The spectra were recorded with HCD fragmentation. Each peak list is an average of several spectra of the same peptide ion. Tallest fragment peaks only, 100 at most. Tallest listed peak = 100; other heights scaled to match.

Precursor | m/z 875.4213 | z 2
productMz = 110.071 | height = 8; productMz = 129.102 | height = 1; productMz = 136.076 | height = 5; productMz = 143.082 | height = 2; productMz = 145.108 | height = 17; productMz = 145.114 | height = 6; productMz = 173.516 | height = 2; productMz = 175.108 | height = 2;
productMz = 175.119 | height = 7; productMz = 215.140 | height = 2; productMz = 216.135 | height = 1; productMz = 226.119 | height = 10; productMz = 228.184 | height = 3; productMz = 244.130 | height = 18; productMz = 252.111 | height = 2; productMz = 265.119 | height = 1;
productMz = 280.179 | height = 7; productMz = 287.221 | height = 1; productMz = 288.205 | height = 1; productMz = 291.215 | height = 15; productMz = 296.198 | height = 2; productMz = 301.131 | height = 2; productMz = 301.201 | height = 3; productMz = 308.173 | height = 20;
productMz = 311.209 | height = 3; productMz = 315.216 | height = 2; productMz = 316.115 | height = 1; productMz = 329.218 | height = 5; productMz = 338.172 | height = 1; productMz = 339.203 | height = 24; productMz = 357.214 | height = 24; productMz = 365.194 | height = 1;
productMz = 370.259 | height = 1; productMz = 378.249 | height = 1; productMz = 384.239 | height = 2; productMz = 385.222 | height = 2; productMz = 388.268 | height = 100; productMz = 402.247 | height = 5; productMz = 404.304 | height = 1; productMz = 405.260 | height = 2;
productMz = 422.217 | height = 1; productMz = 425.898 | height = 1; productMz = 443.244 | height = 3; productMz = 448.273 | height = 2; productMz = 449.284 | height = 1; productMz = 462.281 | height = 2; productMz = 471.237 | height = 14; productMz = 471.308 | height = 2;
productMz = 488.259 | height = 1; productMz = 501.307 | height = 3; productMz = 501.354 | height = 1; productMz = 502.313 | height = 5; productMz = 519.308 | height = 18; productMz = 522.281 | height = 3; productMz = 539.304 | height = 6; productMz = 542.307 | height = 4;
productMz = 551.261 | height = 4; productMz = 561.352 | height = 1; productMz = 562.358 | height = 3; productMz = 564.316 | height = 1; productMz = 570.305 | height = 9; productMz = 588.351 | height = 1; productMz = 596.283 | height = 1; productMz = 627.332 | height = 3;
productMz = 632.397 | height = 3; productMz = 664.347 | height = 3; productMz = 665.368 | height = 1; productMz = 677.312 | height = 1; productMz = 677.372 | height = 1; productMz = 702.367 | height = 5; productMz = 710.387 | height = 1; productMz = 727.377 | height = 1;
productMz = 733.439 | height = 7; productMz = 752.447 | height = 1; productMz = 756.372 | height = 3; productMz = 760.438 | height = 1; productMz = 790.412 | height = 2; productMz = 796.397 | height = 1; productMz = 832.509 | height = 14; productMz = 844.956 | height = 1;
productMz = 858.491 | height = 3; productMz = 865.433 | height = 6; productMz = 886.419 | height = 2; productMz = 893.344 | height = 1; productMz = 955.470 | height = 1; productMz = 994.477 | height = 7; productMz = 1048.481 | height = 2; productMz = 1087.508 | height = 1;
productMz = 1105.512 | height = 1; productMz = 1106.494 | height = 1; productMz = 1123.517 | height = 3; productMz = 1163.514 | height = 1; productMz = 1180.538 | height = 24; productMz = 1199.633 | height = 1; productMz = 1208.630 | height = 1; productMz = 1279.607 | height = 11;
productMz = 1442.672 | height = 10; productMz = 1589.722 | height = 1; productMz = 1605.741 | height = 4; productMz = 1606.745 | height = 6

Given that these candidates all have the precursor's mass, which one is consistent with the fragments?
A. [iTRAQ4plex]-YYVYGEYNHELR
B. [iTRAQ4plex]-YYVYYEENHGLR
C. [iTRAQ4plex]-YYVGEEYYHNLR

The answer is C, [iTRAQ4plex]-YYVGEEYYHNLR. Matched b and y ions: 9 for A, 8 for B and 17 for C.

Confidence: 99%
Identified fragments: 1180.54 is y9 | 308.17 is b1 | 145.11 is intact tag | 471.24 is b2 | 1279.61 is y10 | 1442.67 is y11 | 570.31 is b3 | 110.07 is immonium H | 994.48 is y7 | 280.18 is a1 | 175.12 is y1 | 865.43 is y6 | 539.30 is y4 | 402.25 is y3 | 136.08 is immonium Y | 702.37 is y5 | 542.31 is a3 | 756.37 is b5 | 1123.52 is y8 | 627.33 is b4 | 522.28 is y4-17 | 443.24 is a2 | 385.22 is y3-17 | 1048.48 is b7 | 384.24 is y3-18 | 1163.51 is y9-17 | 288.21 is y2 | 1105.51 is y8-18 | 1106.49 is y8-17 | 365.19 is internal HNL | 316.12 is internal GEE